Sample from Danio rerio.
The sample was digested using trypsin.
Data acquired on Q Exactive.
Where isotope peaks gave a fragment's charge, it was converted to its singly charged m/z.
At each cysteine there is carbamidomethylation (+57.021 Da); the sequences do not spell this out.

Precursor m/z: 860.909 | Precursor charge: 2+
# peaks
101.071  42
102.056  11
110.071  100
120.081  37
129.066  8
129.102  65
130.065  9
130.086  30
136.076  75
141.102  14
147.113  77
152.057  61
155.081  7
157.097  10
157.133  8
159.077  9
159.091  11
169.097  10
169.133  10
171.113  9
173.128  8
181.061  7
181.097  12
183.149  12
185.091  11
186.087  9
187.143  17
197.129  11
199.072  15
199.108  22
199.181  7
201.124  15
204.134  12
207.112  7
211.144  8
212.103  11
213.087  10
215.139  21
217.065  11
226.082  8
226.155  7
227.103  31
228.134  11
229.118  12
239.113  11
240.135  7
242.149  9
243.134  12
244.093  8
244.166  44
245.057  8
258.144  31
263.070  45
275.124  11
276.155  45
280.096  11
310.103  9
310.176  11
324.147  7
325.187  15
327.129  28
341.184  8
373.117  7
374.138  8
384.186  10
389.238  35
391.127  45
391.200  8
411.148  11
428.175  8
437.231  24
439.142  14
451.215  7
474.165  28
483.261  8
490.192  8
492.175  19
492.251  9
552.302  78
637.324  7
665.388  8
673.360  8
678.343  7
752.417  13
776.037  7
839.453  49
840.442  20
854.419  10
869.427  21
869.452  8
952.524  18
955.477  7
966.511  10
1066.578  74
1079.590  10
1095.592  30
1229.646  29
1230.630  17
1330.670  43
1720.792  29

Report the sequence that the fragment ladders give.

Neutral mass 1719.803 Da (precursor m/z 860.909, 2+).

Take water plus a proton (19.018) as the start and read the y series from the C-terminus:
y1 147.113: +128.095 = K
y2 276.155: +129.042 = E
y3 389.238: +113.083 = L/I
y4 552.302: +163.064 = Y
y5 665.388: +113.086 = L/I
y6 752.417: +87.029 = S
y7 839.453: +87.036 = S
y8 952.524: +113.071 = L/I
y9 1066.578: +114.054 = N
y10 1229.646: +163.068 = Y
From the last y ion to the whole peptide (MH+): 491.16 = a gap of unknown composition

Here is the b series, read from the N-terminus and starting from a proton (1.007):
b2 263.070: +262.063 = a gap (could be D + M(+15.99), or M + M, in either order)
b3 391.127: +128.057 = Q
b4 492.175: +101.048 = T

The steps fix <262.063>QTYNLSSLYLEK, where a mass stands for residues that they leave open. L stands for leucine or isoleucine, which have the same mass.

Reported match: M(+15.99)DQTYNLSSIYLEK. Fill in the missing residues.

M(+15.99)D weighs 262.062, for the gap of 262.063.
The whole peptide comes to 1719.803 Da, against 1719.803 measured.

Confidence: confident
What each peak is:
| m/z | ion |
|---|---|
| 147.11 | y1 |
| 276.16 | y2 |
| 389.24 | y3 |
| 552.30 | y4 |
| 665.39 | y5 |
| 752.42 | y6 |
| 839.45 | y7 |
| 952.52 | y8 |
| 1066.58 | y9 |
| 1229.65 | y10 |
| 263.07 | b2 |
| 391.13 | b3 |
| 492.18 | b4 |
| 129.10 | y1-H2O |
| 130.09 | y1-NH3 |
| 258.14 | y2-H2O |
| 199.07 | b2-CH4SO |
| 245.06 | b2-H2O |
| 327.13 | b3-CH4SO |
| 373.12 | b3-H2O |
| 428.18 | b4-CH4SO |
| 474.17 | b4-H2O |
| 391.20 | int YNL |
| 451.22 | int SSIY |
| 101.07 | imm(Q) |
| 102.06 | imm(E) |
| 136.08 | imm(Y) |